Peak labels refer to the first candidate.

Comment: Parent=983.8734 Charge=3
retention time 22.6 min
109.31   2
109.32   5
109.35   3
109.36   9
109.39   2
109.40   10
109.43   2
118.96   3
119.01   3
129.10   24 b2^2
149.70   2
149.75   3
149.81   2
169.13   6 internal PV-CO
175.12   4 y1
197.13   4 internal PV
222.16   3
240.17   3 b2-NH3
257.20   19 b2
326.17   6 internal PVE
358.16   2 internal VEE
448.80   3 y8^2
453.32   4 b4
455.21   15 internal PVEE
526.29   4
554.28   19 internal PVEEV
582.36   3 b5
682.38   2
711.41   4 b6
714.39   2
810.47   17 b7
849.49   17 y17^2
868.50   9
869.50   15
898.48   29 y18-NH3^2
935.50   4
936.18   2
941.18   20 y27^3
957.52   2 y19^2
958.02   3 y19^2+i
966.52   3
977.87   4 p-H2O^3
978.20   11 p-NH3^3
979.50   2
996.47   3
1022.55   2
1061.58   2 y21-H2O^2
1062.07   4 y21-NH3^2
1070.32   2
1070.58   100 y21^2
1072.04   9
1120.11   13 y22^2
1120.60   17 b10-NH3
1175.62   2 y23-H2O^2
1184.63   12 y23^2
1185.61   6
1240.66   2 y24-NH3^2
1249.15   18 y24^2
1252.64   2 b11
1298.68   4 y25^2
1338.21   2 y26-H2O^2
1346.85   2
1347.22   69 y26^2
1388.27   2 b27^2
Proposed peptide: KKPVEEVPETDGSAIVSGTEAAVKPVRR 90%
Modifications: none
Monoisotopic mass: 2948.5931 Da
Matched intensity: 80%
Backbone bonds with an ion: 11 of 27
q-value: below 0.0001
Source protein: Transcription termination factor Rho (rho, B2UQ10)
Taxon: Akkermansia muciniphila
Measured neutral mass: 2948.598 Da

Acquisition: Species of origin: Akkermansia muciniphila ATCC BAA-835. Recorded for this sample: strain: MucT (ATCC BAA-835); material: cells; medium: basal medium; treatment: vehicle control; time: 12 h. Proteolysis: trypsin. Instrument and fragmentation method: Orbitrap Exploris 480, HCD.